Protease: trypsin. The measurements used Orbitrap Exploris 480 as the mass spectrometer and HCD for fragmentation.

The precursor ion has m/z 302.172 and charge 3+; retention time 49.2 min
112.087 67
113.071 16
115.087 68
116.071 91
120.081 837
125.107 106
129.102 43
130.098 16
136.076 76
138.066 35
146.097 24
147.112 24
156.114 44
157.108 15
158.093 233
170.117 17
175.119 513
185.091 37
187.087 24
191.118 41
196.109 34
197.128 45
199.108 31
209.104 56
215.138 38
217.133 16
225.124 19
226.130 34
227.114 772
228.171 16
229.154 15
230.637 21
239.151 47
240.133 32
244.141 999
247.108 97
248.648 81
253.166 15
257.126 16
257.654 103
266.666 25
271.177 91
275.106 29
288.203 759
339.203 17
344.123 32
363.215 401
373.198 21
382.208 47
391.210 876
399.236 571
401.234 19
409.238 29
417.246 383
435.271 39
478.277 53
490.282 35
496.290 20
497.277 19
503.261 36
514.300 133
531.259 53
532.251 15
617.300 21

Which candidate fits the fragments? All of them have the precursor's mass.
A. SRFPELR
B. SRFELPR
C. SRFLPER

Which one? A, SRFPELR. Matching b and y ions: 10 for A, 7 for B and 7 for C.

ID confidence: high, 99%
Peaks accounted for: y1 175.119 | y2 288.203 | y3 417.246 | y4 514.300 | y4 2+ 257.654 | y6 2+ 409.238 | b2 244.141 | b3 391.210 | b3 2+ 196.109 | b5 617.300 | y1-H2O 157.108 | y1-NH3 158.093 | y2-NH3 271.177 | y3-H2O 399.236 | y4-H2O 496.290 | y4-NH3 497.277 | y4-H2O 2+ 248.648 | b2-H2O 226.130 | b2-NH3 227.114 | b3-H2O 373.198 | a3 363.215 | imm(R-NH3) 112.087 | imm(F) 120.081